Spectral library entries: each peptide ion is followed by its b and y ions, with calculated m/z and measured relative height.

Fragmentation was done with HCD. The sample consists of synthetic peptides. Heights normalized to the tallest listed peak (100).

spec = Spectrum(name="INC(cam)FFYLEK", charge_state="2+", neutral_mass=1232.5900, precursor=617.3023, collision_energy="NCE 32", peakList=[(147.11, 29, "y1"), (228.13, 66, "b2"), (276.16, 38, "y2"), (388.16, 23, "b3"), (389.24, 51, "y3"), (503.74, 15, "y7^2"), (535.23, 2, "b4"), (552.30, 70, "y4"), (560.76, 4, "y8^2"), (682.30, 2, "b5"), (699.37, 88, "y5"), (845.37, 5, "b6"), (846.44, 78, "y6"), (1006.47, 100, "y7"), (1120.51, 72, "y8")])

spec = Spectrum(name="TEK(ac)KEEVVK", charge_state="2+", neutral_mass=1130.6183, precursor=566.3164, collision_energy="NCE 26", peakList=[(147.11, 35, "y1"), (231.10, 19, "b2"), (246.18, 18, "y2"), (345.25, 7, "y3"), (394.20, 1, "b6^2"), (401.20, 14, "b3"), (443.73, 9, "b7^2"), (451.27, 100, "y7^2"), (474.29, 8, "y4"), (493.26, 3, "b8^2"), (515.79, 18, "y8^2"), (529.30, 2, "b4"), (603.33, 19, "y5"), (658.34, 4, "b5"), (731.43, 28, "y6"), (787.38, 10, "b6"), (886.45, 25, "b7"), (901.54, 37, "y7"), (985.52, 30, "b8")])

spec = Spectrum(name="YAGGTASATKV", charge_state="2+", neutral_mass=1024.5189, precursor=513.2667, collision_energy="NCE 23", peakList=[(118.09, 2, "y1"), (235.11, 69, "b2"), (246.18, 6, "y2"), (292.13, 7, "b3"), (347.23, 4, "y3"), (349.15, 3, "b4"), (396.22, 1, "y9^2"), (418.27, 3, "y4"), (431.74, 2, "y10^2"), (450.20, 4, "b5"), (454.73, 6, "b10^2"), (505.30, 8, "y5"), (521.24, 2, "b6"), (576.34, 11, "y6"), (677.38, 6, "y7"), (679.30, 1, "b8"), (734.40, 8, "y8"), (780.35, 4, "b9"), (791.43, 100, "y9"), (862.46, 22, "y10"), (908.45, 2, "b10")])